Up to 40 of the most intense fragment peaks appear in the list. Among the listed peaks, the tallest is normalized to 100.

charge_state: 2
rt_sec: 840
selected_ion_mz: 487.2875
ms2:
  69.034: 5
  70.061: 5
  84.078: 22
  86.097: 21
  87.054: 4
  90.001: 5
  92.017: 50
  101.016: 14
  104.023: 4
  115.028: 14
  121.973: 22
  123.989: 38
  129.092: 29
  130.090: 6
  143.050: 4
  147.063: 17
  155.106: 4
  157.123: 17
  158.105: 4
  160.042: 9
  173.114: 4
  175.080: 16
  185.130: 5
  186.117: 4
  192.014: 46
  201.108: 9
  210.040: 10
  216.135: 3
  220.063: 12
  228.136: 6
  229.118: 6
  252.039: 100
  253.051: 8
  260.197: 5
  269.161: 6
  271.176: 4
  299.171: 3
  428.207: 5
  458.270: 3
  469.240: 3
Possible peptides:
  ALNVSDVKK | high
Molecular formula: C42H76N12O14; Precursor mass error: +0.1 ppm; Share of listed intensity explained: 7%; Bonds covered: 2 of 8; Protein: Cone cGMP-specific 3',5'-cyclic phosphodiesterase subunit alpha' (Pde6c, Q91ZQ1); Location: 152-160; Taxon: Mus musculus; Order not shown by the fragments: A1-L2, V4-K9
Annotation:
185.130	b2
299.171	b3
271.176	a3
86.097	imm L/I
87.054	imm N

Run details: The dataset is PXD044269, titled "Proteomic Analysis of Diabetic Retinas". The biological material was derived from Mus musculus. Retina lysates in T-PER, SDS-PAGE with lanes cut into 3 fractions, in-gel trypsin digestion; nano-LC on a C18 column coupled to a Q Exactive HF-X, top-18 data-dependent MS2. Experimental condition: strain: C57BL/6J; material: retina; extract: global proteome (no glycan enrichment). Proteins were subjected to digestion with trypsin.